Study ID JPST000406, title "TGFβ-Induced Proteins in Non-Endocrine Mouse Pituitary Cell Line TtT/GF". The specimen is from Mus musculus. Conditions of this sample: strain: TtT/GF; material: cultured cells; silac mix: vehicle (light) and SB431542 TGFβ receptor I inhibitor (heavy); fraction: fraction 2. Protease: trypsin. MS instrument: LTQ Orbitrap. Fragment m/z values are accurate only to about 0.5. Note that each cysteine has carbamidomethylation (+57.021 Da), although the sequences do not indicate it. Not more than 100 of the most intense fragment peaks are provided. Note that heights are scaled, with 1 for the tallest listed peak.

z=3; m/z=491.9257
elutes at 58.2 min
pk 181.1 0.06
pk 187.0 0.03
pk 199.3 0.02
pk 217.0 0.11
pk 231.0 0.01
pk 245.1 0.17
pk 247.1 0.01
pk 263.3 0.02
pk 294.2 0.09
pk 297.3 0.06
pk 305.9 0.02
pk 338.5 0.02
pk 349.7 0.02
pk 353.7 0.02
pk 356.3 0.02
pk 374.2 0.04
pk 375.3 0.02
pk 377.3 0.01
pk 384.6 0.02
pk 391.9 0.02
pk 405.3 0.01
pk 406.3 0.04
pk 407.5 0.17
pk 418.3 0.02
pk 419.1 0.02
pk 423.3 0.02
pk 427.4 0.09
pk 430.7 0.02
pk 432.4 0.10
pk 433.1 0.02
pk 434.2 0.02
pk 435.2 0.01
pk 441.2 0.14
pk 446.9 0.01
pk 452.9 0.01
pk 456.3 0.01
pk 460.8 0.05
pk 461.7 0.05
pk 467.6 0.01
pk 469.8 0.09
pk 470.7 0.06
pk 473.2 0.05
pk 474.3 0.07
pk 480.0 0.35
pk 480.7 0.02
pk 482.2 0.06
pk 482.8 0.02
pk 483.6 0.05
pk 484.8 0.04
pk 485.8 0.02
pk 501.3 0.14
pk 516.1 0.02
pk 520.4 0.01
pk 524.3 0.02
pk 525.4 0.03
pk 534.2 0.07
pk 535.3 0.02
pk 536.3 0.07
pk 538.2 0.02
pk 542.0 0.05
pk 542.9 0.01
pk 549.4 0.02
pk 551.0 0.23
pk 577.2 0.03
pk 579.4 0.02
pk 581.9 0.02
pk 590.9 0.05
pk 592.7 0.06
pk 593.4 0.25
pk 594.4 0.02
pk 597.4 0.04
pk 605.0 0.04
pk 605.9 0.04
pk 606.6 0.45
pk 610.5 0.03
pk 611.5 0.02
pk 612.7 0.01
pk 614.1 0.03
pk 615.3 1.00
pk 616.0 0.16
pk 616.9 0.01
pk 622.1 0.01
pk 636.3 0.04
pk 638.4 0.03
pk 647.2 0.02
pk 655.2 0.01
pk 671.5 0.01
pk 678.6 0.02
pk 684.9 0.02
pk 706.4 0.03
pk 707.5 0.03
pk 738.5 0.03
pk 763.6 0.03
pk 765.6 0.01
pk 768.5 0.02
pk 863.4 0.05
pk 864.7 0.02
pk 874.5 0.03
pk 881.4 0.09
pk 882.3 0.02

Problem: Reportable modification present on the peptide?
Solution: Yes, it is modified: a heavy SILAC label on R13.

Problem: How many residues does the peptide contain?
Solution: It contains 13 residues.

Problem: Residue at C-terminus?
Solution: Arginine [R].

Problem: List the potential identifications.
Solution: DEEVHTGLGELLR[Label:13C(6)] (99%)

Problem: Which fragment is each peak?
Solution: y1 at 181.1; y2 at 294.2; y3 at 407.5; y4 at 536.3; y5 at 593.4; y6²⁺ at 353.7; y7 at 763.6; y9²⁺ at 501.3; y10²⁺ at 551.0; y11²⁺ at 615.3; b2 at 245.1; b4 at 473.2; b8 at 881.4; b8²⁺ at 441.2; b9²⁺ at 469.8; b10²⁺ at 534.2; b11²⁺ at 590.9; y11-H2O²⁺ at 606.6; b8-H2O at 863.4; b8-H2O²⁺ at 432.4; a2 at 217.0; y5+i at 594.4; b8+i at 882.3

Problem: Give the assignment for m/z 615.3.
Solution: mz=615.3; ion=y11²⁺; description=the last 11 residues (EVHTGLGELLR), charge 2+

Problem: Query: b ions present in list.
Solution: b2, b4, b8, b9, b10 and b11.